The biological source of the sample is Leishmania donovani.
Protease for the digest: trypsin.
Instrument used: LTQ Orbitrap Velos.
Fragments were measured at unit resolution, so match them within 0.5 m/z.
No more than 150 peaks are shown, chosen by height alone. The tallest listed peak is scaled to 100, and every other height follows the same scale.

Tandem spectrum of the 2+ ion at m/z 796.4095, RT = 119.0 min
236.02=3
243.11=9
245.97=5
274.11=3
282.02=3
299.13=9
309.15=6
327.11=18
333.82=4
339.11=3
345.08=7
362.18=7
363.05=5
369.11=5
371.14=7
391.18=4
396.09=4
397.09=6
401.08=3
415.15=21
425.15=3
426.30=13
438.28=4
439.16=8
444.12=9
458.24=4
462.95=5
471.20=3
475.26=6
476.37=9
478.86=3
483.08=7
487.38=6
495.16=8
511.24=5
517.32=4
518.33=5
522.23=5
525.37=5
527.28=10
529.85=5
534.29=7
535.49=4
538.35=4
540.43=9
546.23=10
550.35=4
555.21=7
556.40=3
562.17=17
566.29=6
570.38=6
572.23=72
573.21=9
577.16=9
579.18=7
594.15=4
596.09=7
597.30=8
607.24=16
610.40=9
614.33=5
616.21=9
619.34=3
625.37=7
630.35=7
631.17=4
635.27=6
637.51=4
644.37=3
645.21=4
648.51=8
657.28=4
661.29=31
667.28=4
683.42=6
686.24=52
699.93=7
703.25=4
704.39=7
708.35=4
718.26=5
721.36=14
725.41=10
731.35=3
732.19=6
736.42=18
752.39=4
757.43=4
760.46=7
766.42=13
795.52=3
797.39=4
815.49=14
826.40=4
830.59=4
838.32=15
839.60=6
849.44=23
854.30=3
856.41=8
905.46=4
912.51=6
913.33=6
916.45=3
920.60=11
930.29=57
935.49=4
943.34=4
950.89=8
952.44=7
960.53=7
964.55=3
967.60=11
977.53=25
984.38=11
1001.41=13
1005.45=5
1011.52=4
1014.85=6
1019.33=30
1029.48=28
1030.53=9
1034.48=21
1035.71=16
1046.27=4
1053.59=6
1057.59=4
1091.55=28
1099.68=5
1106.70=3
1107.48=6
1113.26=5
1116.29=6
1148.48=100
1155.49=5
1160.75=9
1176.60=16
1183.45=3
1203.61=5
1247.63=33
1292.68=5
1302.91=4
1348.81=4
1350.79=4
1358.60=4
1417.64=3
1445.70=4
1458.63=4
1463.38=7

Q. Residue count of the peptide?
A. Its length is 17 residues.

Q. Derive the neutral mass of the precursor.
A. Take the m/z, subtract 1.00728, multiply what remains by 2, and you get 1590.804 Da.

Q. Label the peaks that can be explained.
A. y4 at 476.37 | y5 at 607.24 | y6 at 736.42 | y7 at 849.44 | y8 at 920.60 | y9 at 977.53 | y10 at 1034.48 | y11 at 1091.55 | y11++ at 546.23 | y12 at 1148.48 | y13 at 1247.63 | b5 at 444.12 | b11 at 856.41 | b15 at 1358.60 | b16 at 1445.70 | y4-H2O at 458.24 | b4-H2O at 327.11 | b5-H2O at 426.30 | b7-H2O at 540.43 | b8-H2O at 597.30 | b10-H2O at 725.41

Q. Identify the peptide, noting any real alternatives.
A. TGSVVGGGGAIEMELSK [0.99]

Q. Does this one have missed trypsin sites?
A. There are none.